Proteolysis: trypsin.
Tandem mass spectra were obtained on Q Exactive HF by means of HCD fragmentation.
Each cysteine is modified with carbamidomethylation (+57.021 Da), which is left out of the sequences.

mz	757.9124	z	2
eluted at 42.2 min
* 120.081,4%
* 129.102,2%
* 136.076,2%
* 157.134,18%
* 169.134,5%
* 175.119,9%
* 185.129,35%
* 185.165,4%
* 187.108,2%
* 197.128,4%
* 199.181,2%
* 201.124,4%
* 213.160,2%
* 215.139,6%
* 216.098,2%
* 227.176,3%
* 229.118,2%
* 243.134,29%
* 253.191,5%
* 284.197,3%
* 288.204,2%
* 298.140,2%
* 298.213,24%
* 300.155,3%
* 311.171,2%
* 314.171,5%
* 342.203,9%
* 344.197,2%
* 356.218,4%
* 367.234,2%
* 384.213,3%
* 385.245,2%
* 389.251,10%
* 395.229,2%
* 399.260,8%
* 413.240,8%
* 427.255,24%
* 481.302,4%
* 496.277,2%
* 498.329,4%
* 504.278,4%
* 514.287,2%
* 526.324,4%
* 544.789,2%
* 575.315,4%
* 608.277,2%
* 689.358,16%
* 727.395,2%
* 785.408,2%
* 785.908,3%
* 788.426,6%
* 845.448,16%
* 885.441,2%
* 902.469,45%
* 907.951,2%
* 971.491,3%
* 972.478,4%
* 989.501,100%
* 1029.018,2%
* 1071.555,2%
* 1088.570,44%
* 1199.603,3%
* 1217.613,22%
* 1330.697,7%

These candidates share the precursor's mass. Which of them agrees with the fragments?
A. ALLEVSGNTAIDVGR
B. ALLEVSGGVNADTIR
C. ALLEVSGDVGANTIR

It's B: ALLEVSGGVNADTIR. Matching b and y ions: 12 for A, 19 for B and 15 for C.

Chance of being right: 0.99
Peak annotations: y10 989.501 | y9 902.469 | y11 1088.570 | b2 185.129 | internal LE 243.134 | b4 427.255 | b3 298.213 | y12 1217.613 | a2 157.134 | y8 845.448 | y6 689.358 | y3 389.251 | y1 175.119 | internal LEV 342.203 | a4 399.260 | y13 1330.697 | internal TI 215.139 | y7 788.426 | internal LLE 356.218 | internal TI-H2O 197.128 | y4 504.278 | a5 498.329 | y10-NH3 972.478 | y5 575.315 | internal EV-CO 201.124 | b5 526.324 | y12-H2O 1199.603 | internal LL 227.176 | y10-H2O 971.491 | y2 288.204 | internal EV 229.118 | internal VS 187.108 | internal LL-CO 199.181 | y11++ 544.789 | b8 727.395 | y9-NH3 885.441